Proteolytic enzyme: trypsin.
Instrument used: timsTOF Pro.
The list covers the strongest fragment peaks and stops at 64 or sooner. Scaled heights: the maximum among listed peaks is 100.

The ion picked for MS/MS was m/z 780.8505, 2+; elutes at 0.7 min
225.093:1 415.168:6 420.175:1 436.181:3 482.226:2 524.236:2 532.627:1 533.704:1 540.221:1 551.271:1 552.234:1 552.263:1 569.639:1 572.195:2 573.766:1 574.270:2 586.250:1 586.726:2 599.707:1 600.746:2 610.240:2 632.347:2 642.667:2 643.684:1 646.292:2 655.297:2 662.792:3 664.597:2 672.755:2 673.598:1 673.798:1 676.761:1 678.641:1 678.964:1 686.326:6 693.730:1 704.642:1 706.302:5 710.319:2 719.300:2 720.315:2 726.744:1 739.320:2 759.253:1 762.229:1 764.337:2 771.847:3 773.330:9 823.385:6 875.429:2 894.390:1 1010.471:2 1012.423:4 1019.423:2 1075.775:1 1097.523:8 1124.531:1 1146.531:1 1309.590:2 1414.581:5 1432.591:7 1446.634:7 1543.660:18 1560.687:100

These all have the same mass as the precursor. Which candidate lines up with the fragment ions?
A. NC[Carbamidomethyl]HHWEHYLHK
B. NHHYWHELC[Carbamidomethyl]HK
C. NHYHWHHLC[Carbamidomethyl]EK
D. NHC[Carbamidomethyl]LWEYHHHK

C, NHYHWHHLC[Carbamidomethyl]EK. Per candidate, the matched b and y ions number 2 for A, 7 for B, 12 for C and 4 for D.

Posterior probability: 99%
Explained peaks: {"y3": 436.18, "y5": 686.33, "y6": 823.39, "y8": 1146.53, "y8 2+": 573.77, "y9": 1309.59, "y9 2+": 655.30, "y10": 1446.63, "b3": 415.17, "b4": 552.23, "b7": 1012.42, "b10": 1414.58, "y9-H2O 2+": 646.29, "a4": 524.24, "precursor-H2O 2+": 771.85, "precursor": 1560.69, "y8 2+ isotope": 574.27}